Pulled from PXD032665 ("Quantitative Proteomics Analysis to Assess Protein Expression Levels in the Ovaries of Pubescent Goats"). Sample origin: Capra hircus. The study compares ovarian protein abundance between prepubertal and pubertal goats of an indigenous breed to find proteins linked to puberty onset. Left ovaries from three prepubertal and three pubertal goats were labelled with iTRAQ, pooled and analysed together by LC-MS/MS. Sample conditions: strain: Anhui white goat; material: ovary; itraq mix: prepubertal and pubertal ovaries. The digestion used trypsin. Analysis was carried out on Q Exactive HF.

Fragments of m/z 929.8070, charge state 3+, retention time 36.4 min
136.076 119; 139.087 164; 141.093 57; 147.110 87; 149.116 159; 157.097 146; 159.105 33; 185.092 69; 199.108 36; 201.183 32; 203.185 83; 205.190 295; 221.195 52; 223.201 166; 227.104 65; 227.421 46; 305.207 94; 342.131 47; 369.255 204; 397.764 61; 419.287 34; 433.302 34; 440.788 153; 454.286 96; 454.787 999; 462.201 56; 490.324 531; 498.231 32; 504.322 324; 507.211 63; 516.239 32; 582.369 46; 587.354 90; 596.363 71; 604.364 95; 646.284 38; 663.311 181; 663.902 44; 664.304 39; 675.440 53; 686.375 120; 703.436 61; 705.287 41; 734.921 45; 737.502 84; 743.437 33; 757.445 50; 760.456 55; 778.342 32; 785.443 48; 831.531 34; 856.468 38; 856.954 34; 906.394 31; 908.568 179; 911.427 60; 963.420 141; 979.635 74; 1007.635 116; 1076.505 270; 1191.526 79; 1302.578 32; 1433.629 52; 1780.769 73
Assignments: 136.076 = imm Y, 157.097 = PS-CO internal, 185.092 = PS internal, 199.108 = PE-CO internal, 227.104 = PE internal, 342.131 = PED internal, 369.255 = b1²⁺, 397.764 = b2²⁺, 454.787 = b3²⁺, 462.201 = PSYN internal, 498.231 = DRPE internal, 504.322 = b4²⁺, 507.211 = y4, 587.354 = b6-H2O²⁺, 596.363 = b6²⁺, 646.284 = y5-NH3, 663.311 = y5, 705.287 = PSYNQD internal, 734.921 = b8²⁺, 737.502 = b1, 778.342 = y6, 856.468 = b10²⁺, 906.394 = y7, 908.568 = b3, 963.420 = y8, 1007.635 = b4, 1076.505 = y9, 1191.526 = y10, 1302.578 = y11-NH3, 1433.629 = y12, 1780.769 = y15
Likeliest peptide: [+304.2054]-K[+304.2054]GNVPSYNQDLGQDRPEDF (99%)
Precursor error: -3.3 ppm
Matched intensity: 56%
Protein match: Serglycin (SRGN, A0A452DK35)
Species: Capra hircus
Precursor neutral mass: 2786.399 Da
Order not shown by the fragments: P5-S6, P16-F19